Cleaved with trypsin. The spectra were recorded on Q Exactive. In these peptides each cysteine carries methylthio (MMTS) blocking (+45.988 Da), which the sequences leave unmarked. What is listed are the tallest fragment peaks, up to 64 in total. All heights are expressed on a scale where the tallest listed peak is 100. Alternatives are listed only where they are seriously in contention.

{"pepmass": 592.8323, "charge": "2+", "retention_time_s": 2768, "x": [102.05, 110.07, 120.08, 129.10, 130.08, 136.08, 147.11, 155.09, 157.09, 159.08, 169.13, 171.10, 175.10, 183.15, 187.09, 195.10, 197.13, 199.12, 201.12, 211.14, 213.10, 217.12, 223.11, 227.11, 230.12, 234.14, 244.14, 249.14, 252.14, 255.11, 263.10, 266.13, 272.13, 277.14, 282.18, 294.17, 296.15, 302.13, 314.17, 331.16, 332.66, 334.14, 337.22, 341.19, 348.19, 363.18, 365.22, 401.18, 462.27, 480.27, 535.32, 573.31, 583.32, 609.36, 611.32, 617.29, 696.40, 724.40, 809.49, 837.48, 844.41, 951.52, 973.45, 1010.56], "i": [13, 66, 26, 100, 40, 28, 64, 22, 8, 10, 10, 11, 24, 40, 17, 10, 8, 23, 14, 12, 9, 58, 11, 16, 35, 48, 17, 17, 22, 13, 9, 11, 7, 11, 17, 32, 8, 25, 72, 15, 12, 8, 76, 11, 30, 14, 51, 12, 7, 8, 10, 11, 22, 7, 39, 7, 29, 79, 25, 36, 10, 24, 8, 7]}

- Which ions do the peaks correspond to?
  147.11	y1
217.12	y2-NH3
234.14	y2
244.14	a2
255.11	b2-NH3
272.13	b2
331.16	y3-NH3
348.19	y3
401.18	b3
535.32	y9 2+
583.32	a5
611.32	b5
696.40	a6
724.40	b6
809.49	a7
837.48	b7
951.52	b8

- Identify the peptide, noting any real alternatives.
    DREPILINSK - 0.99

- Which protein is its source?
  trimethylamine-N-oxide reductase (F0865_08325, A0A695GJF5), residues 726 to 735; it is shared, with other genes numbering 23.

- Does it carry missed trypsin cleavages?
  It contains 1, located after R2.